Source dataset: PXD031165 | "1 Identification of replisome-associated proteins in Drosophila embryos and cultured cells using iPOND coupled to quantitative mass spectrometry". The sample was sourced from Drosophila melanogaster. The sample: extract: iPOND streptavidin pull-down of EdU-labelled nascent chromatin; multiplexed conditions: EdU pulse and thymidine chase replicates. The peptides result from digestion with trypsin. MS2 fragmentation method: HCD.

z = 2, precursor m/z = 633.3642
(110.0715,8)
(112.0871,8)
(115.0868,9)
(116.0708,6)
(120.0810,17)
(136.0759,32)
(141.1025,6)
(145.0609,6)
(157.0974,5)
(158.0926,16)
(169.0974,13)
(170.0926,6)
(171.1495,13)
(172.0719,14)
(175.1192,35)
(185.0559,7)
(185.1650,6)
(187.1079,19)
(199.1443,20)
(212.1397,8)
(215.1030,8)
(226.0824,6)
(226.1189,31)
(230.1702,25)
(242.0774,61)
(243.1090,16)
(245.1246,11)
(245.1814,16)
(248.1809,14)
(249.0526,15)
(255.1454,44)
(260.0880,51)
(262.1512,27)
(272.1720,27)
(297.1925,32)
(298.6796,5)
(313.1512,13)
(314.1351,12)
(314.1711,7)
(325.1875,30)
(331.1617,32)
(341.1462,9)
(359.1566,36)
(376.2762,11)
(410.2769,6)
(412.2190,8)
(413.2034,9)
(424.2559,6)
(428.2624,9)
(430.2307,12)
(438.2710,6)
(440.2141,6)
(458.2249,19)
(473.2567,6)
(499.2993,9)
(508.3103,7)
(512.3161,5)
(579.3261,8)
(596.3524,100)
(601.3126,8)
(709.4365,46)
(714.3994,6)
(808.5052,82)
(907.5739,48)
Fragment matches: immonium R-NH3 112.0871; int PA-CO 141.1025; b2 145.0609; int GV 157.0974; y1-NH3 158.0926; int PA 169.0974; int VV-CO 171.1495; y1 175.1192; int DV-CO 187.1079; int VV 199.1443; int DV 215.1030; int PAG 226.1189; b3-H2O 242.0774; y2-NH3 255.1454; b3 260.0880; y2 272.1720; y6++ 298.6796; int DVV 314.1711; int PAGV 325.1875; a4 331.1617; b4-H2O 341.1462; b4 359.1566; y4 428.2624; a5 430.2307; b5-H2O 440.2141; b5 458.2249; y5 499.2993; y6-NH3 579.3261; y6 596.3524; y7 709.4365; y8 808.5052; y9 907.5739
Potential peptides:
- GSDVVVIPAGVPR: almost certain, 99%
Theoretical neutral mass: 1264.7139 Da
Explained intensity: 69%
Cleavages seen: 10 of 12
Protein match: Malate dehydrogenase, mitochondrial (Mdh2, Q9VEB1)
Residues: 92-104
Organism: Drosophila melanogaster
Measured neutral mass: 1264.714 Da